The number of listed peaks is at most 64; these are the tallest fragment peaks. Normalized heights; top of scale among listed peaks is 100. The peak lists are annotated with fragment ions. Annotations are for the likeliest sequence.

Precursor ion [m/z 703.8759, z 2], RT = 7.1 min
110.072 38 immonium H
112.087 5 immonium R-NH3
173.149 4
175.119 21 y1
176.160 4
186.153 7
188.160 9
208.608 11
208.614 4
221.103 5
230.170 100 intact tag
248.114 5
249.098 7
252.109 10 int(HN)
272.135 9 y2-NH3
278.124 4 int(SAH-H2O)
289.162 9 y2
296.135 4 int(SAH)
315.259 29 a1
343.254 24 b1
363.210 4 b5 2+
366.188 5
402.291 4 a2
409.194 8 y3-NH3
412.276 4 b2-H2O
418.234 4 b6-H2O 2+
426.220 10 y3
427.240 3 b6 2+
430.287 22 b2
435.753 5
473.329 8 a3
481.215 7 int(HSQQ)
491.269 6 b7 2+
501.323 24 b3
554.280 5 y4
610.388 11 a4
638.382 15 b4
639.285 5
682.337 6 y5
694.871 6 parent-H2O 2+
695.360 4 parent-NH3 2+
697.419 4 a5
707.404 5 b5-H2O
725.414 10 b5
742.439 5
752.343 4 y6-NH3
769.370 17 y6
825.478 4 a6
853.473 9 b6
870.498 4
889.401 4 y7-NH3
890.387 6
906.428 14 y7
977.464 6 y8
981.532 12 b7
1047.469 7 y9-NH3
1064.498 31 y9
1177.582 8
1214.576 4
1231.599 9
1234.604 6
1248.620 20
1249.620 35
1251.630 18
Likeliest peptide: [+229.1629]-ISAHSQQHNR [secure, 99%]
Formula: C55[13C]4H96N21[15N]O18
Calculated monoisotopic mass: 1405.7377 Da
Error: -0.4 ppm
Cleavages seen: 9 of 9
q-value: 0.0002
Protein's organism: Homo sapiens
Measured neutral mass: 1405.737 Da
Order taken from the database: none

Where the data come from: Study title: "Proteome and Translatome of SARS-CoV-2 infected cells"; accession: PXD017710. Species: Homo sapiens. The digest was prepared with trypsin. The instrument was Q Exactive HF, and the fragmentation method was HCD.